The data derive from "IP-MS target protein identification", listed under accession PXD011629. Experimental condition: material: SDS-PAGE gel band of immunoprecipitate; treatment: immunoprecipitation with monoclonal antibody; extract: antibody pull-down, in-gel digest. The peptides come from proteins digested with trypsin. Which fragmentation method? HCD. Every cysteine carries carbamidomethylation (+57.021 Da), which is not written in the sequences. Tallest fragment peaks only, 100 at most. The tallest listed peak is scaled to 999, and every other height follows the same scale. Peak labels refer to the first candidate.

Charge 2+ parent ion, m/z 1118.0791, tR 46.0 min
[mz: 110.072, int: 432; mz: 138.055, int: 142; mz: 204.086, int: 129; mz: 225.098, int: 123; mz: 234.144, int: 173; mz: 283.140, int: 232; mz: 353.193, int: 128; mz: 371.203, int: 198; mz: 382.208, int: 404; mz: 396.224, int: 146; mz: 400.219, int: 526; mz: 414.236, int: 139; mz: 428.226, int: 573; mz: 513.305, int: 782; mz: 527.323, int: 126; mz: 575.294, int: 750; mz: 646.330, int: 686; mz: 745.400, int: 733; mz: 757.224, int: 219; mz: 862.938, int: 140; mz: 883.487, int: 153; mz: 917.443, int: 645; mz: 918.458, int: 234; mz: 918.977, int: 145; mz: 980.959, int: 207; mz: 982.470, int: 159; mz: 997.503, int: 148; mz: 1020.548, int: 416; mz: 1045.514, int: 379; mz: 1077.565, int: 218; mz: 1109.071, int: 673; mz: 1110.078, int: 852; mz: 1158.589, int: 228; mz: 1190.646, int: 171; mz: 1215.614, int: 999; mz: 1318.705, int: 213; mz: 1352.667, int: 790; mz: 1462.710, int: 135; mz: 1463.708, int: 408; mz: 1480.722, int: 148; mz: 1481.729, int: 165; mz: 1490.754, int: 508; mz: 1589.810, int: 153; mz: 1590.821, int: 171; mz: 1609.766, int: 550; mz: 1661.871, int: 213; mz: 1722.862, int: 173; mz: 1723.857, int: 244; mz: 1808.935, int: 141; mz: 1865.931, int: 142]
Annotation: 234.144 [y2] | 371.203 [y3] | 428.226 [y4] | 575.294 [y5] | 646.330 [y6] | 745.400 [y7] | 917.443 [y9] | 1045.514 [y10] | 1158.589 [y11] | 1215.614 [y12] | 1352.667 [y13] | 1480.722 [y14] | 1609.766 [y15] | 1722.862 [y16] | 918.458 [y17^2+] | 997.503 [y19^2+] | 400.219 [b5] | 513.305 [b6] | 883.487 [b9] | 1020.548 [b10] | 1077.565 [b11] | 1190.646 [b12] | 1318.705 [b13] | 1490.754 [b15] | 1589.810 [b16] | 353.193 [y3-H2O] | 1462.710 [y14-H2O] | 1463.708 [y14-NH3] | 382.208 [b5-H2O] | 1109.071 [parent-H2O^2+] | 225.098 [HS internal] | 110.072 [imm(H)] | 1481.729 [y14 13C] | 1590.821 [b16 13C] | 1723.857 [y16 13C]
Candidates:
- AAVSALLEQHGLQGDVAFGHSK	high
Chemical formula: C98H155N29O31
Monoisotopic mass: 2234.1444 Da
Mass error: -0.3 ppm
Cleavages seen: 16 of 21
Protein match: Unconventional myosin-Ig (MYO1G, B0I1T2)
Residues: 669-690
Taxon: Homo sapiens
Neutral mass: 2234.144 Da